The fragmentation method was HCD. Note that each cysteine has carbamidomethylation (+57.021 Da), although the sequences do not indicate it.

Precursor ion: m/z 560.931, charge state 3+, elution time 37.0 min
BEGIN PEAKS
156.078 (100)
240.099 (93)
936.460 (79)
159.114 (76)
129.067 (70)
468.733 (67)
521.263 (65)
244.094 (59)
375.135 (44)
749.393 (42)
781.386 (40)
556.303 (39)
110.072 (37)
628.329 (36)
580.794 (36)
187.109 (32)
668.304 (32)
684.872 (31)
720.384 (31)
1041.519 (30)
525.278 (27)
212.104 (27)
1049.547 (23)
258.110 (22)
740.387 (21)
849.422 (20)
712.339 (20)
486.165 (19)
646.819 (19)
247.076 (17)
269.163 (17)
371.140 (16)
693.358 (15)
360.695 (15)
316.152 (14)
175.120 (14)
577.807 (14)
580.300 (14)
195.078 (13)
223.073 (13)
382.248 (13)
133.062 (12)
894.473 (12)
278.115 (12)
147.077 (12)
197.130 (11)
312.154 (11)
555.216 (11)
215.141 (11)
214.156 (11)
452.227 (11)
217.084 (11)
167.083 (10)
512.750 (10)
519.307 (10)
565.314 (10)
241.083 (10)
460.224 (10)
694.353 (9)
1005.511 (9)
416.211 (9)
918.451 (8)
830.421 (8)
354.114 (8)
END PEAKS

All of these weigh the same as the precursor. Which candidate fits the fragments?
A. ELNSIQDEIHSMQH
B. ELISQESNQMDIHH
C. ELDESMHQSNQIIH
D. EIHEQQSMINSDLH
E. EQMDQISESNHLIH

E, namely EQMDQISESNHLIH. b and y ion matches: 1 for A, 1 for B, 3 for C, 2 for D and 14 for E.

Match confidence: 0.99
Fragment assignments: 156.078 y1; 240.099 b2-H2O; 936.460 y8; 468.733 y8++; 244.094 int. DQ; 375.135 int. QMD; 110.072 imm. H; 580.794 y10-NH3++; 720.384 y6; 525.278 y9++; 1049.547 y9; 258.110 b2; 849.422 y7; 712.339 y12++; 486.165 b4-H2O; 646.819 y11++; 247.076 int. MD; 269.163 y2; 371.140 b3-H2O; 360.695 y6++; 580.300 y10-H2O++; 382.248 y3; 452.227 int. SNHL; 217.084 int. SE; 519.307 y4; 241.083 b2-NH3; 460.224 y8-NH3++; 416.211 y7-H2O++; 918.451 y8-H2O